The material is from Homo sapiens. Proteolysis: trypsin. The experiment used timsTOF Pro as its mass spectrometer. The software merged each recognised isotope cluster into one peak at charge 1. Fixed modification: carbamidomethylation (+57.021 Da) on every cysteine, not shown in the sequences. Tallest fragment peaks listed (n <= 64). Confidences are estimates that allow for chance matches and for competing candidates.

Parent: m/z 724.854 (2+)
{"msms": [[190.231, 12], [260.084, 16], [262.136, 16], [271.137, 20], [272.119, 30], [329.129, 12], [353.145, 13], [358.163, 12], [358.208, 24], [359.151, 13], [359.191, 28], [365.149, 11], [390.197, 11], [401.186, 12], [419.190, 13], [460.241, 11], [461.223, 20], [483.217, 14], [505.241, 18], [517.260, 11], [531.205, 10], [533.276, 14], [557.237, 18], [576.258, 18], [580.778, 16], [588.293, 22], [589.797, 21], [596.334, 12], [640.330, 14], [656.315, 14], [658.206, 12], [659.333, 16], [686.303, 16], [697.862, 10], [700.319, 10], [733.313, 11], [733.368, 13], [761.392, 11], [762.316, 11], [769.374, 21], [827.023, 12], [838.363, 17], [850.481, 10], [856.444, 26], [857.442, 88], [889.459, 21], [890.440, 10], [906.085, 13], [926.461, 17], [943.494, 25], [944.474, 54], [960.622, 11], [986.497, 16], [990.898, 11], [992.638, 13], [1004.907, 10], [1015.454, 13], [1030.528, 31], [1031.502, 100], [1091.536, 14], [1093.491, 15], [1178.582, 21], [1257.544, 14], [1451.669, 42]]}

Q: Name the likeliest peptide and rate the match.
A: GNVFSSPTAAGTPN[Deamidated]K
How sure: 0.95

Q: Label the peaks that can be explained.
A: 262.136 is y2 | 359.191 is y3 | 460.241 is y4 | 517.260 is y5 | 588.293 is y6 | 659.333 is y7 | 857.442 is y9 | 944.474 is y10 | 1031.502 is y11 | 1178.582 is y12 | 589.797 is y12²⁺ | 271.137 is b3 | 505.241 is b5 | 926.461 is y10-H2O | 580.778 is y12-H2O²⁺ | 401.186 is b4-NH3 | 419.190 is int FSSP

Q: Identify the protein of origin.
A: Caldesmon (CALD1, Q05682), residues 719 to 733.

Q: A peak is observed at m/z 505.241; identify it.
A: The signal at m/z 505.241 is annotated b5: the first 5 residues (GNVFS), charge 1+.

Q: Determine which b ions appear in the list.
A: b3 and b5.

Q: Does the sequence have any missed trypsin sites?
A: Missed cleavages: none.